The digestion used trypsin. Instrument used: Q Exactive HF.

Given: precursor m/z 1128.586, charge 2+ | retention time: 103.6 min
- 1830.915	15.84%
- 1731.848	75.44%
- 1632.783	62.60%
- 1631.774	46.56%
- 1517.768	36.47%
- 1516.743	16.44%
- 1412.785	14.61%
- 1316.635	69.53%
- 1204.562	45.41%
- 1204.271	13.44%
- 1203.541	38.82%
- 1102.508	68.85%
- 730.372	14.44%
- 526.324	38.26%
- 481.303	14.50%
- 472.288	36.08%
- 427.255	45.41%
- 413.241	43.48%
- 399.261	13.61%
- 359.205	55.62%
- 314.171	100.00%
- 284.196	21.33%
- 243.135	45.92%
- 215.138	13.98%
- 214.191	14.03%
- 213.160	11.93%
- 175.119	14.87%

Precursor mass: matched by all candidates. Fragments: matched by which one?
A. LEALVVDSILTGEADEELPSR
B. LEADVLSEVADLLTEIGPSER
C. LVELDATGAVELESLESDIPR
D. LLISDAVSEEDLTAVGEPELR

The answer is A, LEALVVDSILTGEADEELPSR.

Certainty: very high, 99%
Assignments: y(1) 175.119, internal-LV 213.160, a(2) 215.138, b(2) 243.135, internal-ALV 284.196, b(3) 314.171, y(3) 359.205, a(4) 399.261, internal-EALV 413.241, b(4) 427.255, y(4) 472.288, b(5) 526.324, y(6) 730.372, y(10) 1102.508, y(11) 1203.541, y(12) 1316.635, y(14) 1516.743, y(15) 1631.774, y(15) M+1 1632.783